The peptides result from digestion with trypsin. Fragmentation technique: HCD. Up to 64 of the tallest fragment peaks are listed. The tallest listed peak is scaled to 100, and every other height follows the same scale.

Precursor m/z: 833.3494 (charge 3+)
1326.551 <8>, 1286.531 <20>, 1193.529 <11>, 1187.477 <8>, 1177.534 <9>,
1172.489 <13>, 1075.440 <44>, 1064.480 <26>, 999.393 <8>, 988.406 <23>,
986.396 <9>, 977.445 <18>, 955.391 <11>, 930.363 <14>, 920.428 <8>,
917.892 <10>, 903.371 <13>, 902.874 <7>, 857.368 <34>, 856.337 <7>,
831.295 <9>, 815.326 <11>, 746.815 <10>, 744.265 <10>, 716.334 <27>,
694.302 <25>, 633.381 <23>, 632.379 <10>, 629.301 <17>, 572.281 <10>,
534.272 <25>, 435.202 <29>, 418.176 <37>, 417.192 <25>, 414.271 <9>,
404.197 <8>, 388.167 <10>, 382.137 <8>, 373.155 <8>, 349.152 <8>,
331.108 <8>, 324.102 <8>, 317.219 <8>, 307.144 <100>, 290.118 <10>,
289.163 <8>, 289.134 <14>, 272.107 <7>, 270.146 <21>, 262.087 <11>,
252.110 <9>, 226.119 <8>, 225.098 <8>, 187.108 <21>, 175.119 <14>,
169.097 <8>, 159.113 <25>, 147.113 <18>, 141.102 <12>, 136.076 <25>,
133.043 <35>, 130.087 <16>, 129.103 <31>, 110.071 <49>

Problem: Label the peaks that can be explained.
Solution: y1 +K (147.113), y2 +C(cam) (307.144), y3 +Q (435.202), y4 +V (534.272), y5 +C(cam) (694.302), y6 +Y (857.368), y7 +M (988.406), y8 +S (1075.440), y10 +NH (1326.551), y14^2 (917.892), b2 +VS (187.108), b8 (930.363), b10 +LE (1172.489), b11 +N (1286.531), b15^2 (902.874), y1-H2O (129.103), y1-NH3 (130.087), y2-H2O (289.134), y2-NH3 (290.118), y3-H2O (417.192), y3-NH3 (418.176), b2-H2O (169.097), b3-H2O (270.146), b13-H2O^2 (746.815), a2 (159.113), internal-HS (225.098), internal-NH (252.110), internal-TC(cam) (262.087), internal-YC(cam) (324.102), internal-DHE (382.137), internal-C(cam)VQ (388.167), imm. H (110.071), imm. C(cam) (133.043), imm. Y (136.076), b15^2 iso1 (903.371)

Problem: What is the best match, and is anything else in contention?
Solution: VSTC(cam)TDHELENHSMYC(cam)VQC(cam)K
Estimated probability: 99%

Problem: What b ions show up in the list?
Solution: b2, b8, b10, b11 and b15.

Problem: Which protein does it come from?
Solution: E3 ubiquitin-protein ligase TRIM9 (TRIM9, Q9C026), residues 226 to 245.

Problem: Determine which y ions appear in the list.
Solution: y1, y2, y3, y4, y5, y6, y7, y8, y10 and y14.

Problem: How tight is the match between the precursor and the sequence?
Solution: The expected m/z is 833.3450, making the error +5.3 ppm.